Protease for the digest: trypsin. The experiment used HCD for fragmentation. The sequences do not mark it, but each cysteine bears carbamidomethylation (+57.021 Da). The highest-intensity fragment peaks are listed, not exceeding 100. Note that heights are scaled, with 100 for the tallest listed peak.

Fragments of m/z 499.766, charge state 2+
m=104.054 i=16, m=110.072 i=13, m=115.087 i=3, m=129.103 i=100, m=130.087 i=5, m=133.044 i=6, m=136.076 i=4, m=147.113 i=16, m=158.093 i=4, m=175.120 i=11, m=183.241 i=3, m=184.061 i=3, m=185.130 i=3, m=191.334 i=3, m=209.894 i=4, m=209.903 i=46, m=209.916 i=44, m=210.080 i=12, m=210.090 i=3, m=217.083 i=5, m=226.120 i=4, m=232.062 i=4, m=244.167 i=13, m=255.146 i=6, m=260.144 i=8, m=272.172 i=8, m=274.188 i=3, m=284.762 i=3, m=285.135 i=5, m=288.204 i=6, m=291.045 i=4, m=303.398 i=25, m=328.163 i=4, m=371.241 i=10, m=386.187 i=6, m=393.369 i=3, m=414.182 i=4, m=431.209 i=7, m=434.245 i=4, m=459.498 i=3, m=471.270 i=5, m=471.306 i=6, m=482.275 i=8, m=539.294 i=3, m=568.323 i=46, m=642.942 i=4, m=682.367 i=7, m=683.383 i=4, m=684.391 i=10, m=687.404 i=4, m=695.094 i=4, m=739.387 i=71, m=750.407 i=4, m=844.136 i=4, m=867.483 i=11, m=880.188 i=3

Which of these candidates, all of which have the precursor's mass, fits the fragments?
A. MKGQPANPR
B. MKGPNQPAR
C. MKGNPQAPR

The peptide is MKGNPQAPR (C). The b and y ions that match come to 7 for A, 7 for B and 10 for C.

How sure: very strong, 99%
What each peak is: 104.054 is immonium M; 158.093 is y1-17; 175.120 is y1; 255.146 is y2-17; 260.144 is b2; 272.172 is y2; 414.182 is b4-17; 431.209 is b4; 434.245 is y8^2+; 471.270 is y4; 568.323 is y5; 682.367 is y6; 739.387 is y7; 867.483 is y8